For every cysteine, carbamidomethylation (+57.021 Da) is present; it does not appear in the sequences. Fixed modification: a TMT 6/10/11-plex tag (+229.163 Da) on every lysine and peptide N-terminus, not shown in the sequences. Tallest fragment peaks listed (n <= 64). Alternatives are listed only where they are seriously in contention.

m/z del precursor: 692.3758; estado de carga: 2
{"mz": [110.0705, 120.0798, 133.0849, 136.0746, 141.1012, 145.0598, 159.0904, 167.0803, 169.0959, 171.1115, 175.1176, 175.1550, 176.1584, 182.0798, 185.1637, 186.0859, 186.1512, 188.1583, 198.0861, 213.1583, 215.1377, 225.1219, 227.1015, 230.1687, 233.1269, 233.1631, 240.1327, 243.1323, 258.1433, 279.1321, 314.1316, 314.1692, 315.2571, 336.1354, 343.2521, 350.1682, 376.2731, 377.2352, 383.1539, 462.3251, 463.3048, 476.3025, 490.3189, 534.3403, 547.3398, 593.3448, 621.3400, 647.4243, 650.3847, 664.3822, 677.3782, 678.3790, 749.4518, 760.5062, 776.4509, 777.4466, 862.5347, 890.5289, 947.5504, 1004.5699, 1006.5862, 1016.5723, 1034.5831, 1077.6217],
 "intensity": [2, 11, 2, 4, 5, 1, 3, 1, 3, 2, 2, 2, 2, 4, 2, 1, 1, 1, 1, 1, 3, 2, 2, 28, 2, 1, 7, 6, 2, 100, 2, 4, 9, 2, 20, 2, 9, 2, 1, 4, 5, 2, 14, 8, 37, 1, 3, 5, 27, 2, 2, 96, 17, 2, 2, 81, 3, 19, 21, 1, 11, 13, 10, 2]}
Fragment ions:
182.0798,y1 +Y
279.1321,y2 +P
350.1682,y3 +A
343.2521,b1 +L
490.3189,b2 +F
547.3398,b3 +G
678.3790,b4 +M
777.4466,b5 +V
890.5289,b6 +L
947.5504,b7 +G
1034.5831,b8 +S
1016.5723,b8-H2O
315.2571,a1
462.3251,a2
650.3847,a4
749.4518,a5
862.5347,a6
1006.5862,a8
141.1012,int AP-CO
145.0598,int GS
169.0959,int AP
171.1115,int LG
185.1637,int VL-CO
213.1583,int VL
240.1327,int LGS-H2O
258.1433,int LGS
336.1354,int FGM
120.0798,imm(F)
136.0746,imm(Y)
230.1687,cleaved tag
Ranked matches:
1. LFGMVLGSAPY - confident
Modifications: only the fixed ones
Elemental formula: C63[13C]4H103N12[15N]O16S
Theoretical neutral mass: 1382.7471 Da
Mass error: -7.3 ppm
Backbone bonds with an ion: 10 of 10
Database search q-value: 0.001
Neutral mass: 1382.737 Da
Specificity: one end was not made by the enzyme
Order taken from the database: none

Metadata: Proteolysis: trypsin. Fragmentation type: HCD.